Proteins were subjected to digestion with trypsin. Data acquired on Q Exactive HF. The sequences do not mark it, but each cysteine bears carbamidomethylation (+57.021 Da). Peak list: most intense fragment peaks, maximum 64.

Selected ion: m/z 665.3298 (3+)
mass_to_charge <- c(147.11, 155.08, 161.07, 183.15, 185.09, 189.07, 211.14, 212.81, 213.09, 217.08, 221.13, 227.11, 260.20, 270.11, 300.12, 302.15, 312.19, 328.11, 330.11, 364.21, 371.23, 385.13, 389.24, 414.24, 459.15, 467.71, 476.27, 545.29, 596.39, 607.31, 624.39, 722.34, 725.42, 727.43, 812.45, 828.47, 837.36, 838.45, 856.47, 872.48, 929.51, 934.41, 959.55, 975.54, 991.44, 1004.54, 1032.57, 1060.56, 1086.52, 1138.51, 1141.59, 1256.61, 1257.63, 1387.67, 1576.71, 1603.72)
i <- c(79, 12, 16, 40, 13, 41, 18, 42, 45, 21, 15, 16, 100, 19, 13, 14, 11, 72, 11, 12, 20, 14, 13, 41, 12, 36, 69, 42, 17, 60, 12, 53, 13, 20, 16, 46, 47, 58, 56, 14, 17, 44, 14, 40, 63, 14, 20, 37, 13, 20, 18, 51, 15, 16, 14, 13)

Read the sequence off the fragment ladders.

With a charge of 3+, the precursor at m/z 665.3298 amounts to 1992.968 Da as a neutral molecule.

y-ion ladder, read starting at the C-terminus, from H2O plus a proton (19.018):
y1 147.11: +128.09 = K
y2 260.20: +113.09 = L/I
y3 389.24: +129.04 = E
y4 476.27: +87.03 = S
y5 607.31: +131.04 = M
y6 722.34: +115.03 = D
y7 837.36: +115.02 = D
y8 934.41: +97.05 = P
y9 991.44: +57.03 = G
y10 1138.51: +147.07 = F
Last y ion to MH+: 855.46 = an unassigned stretch

Take a proton (1.007) as the start and read the b series from the N-terminus:
b2 189.07: +188.06 = possibly G + M, or S + T (order not shown)
b3 302.15: +113.08 = L/I
b5 545.29: +243.14 = possibly D + K, or R + S (order not shown)
b? 856.47: +311.18 = an unassigned stretch
b? 1060.56: +204.09 = possibly F + G (order not shown)
b? 1387.67: +327.11 = an unassigned stretch

Putting the steps together: <188.06>L<243.14><311.18>FGPDDMSELK. This is not a full sequence. Leu and Ile weigh the same, so both are written L.

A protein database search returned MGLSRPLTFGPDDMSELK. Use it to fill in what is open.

MG accounts for the 188.06 gap (calc. 188.062).
SR accounts for the 243.14 gap (calc. 243.133).
PLT accounts for the 311.18 gap (calc. 311.185).
Its calculated mass is 1992.965 Da, and the precursor gives 1992.968.

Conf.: very strong
Identified fragments: 147.11 (y1); 155.08 (internal GP); 161.07 (a2); 183.15 (internal PL-CO); 185.09 (internal PD-CO); 189.07 (b2); 211.14 (internal PL); 213.09 (internal PD); 217.08 (internal SE); 260.20 (y2); 270.11 (internal GPD); 302.15 (b3); 312.19 (internal PLT); 328.11 (internal PDD); 371.23 (y3-H2O); 385.13 (internal GPDD); 389.24 (y3); 414.24 (internal GLSR); 459.15 (internal PDDM); 467.71 (y8++); 476.27 (y4); 545.29 (b5); 607.31 (y5); 722.34 (y6); 828.47 (a8); 837.36 (y7); 838.45 (b8-H2O); 856.47 (b8); 934.41 (y8); 991.44 (y9); 1060.56 (b10); 1138.51 (y10); 1387.67 (b13)